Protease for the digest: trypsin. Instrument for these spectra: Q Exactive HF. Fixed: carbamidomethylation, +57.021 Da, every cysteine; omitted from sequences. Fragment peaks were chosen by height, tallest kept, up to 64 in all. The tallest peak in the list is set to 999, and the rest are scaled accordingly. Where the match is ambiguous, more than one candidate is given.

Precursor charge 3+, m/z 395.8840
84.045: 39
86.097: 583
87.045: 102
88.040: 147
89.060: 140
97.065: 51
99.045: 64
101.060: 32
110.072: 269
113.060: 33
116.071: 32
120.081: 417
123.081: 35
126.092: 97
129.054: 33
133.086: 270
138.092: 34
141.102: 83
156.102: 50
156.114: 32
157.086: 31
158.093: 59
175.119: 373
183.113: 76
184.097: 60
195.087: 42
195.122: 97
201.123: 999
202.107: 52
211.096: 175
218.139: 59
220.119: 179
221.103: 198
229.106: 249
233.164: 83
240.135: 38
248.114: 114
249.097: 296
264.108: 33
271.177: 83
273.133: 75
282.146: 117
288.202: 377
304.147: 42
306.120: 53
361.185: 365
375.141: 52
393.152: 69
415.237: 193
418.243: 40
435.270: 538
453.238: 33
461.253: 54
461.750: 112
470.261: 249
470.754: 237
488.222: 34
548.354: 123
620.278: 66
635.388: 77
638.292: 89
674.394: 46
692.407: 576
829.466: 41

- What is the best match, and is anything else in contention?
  {"DLQHGSLFLR": "confident, 99%"}

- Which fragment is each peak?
  Imm-Q-17 84.05, Imm-L/I 86.10, a1 88.04, Imm-H 110.07, Imm-F 120.08, y1-17 158.09, y1 175.12, internal HG 195.09, a2 201.12, y3^2+ 218.14, y2-17 271.18, y2 288.20, y7^2+ 415.24, y3-17 418.24, y3 435.27, y8-18^2+ 470.26, y8-17^2+ 470.75, y4 548.35, b6-18 620.28, y5 635.39, b6 638.29, y6-18 674.39, y6 692.41, y7 829.47

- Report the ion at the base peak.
  m/z 201.123 is assigned as a2, that is, the first 2 residues (DL), charge 1+, minus CO.

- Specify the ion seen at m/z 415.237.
  Peak at m/z 415.237, assigned y7^2+: the last 7 residues (HGSLFLR), charge 2+.